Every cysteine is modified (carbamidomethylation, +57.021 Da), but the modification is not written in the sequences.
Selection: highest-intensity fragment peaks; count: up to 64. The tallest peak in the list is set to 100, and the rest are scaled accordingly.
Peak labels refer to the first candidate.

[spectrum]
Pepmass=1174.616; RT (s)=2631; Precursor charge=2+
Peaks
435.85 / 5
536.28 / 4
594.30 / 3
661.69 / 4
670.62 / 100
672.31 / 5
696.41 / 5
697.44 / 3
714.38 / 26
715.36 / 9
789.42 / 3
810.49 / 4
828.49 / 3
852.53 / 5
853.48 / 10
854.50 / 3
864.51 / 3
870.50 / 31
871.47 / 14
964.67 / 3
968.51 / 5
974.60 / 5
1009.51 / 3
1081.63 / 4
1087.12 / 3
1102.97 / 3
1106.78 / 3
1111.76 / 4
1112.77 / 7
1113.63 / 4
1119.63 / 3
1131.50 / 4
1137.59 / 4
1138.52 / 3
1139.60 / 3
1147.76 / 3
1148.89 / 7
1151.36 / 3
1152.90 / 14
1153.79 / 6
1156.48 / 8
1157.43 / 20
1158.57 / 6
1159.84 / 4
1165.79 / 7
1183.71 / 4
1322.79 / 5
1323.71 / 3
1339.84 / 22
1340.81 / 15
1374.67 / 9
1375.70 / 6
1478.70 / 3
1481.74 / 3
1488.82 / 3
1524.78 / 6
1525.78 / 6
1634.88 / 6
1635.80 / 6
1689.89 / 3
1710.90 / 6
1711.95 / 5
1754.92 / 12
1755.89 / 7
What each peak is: 670.62: y13++, 696.41: y7-H2O, 714.38: y7, 715.36: y7 isotope, 789.42: b8-H2O, 852.53: y8-H2O, 853.48: y8-NH3, 854.50: y8-NH3 isotope, 864.51: y17++, 870.50: y8, 871.47: y8 isotope, 968.51: y9-NH3, 1009.51: b10, 1081.63: y10-NH3, 1119.63: b12-H2O, 1137.59: b12, 1138.52: b12 isotope, 1165.79: precursor-H2O++, 1322.79: y13-NH3, 1323.71: y13-NH3 isotope, 1339.84: y13, 1340.81: y13 isotope, 1478.70: b15, 1524.78: y15-NH3, 1525.78: y15-NH3 isotope, 1634.88: b16, 1635.80: b16 isotope, 1710.90: y17-NH3, 1711.95: y17-NH3 isotope
Peptide: AVTSYVSVSDGALLDRPTAAAQR, 90%
Calculated mass: 2347.2132 Da; Intensity explained: 63%; Backbone bonds with an ion: 5 of 22; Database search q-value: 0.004; From protein: SAP domain-containing protein (CHLRE_13g607500v5, A0A2K3D1K3); Position in protein: 355-377; Organism: Chlamydomonas reinhardtii

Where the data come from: The sample was sourced from Chlamydomonas reinhardtii. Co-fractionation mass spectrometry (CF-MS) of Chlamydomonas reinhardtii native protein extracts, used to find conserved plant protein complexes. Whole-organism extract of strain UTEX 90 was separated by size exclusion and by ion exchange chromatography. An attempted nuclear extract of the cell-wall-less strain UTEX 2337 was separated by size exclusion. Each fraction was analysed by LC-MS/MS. Sample details: run type: fraction series; material: whole cells; fraction: 50. Proteins were subjected to digestion with trypsin. Peptide fragmentation: CID. Fragment masses are of low resolution, good to about 0.5 m/z.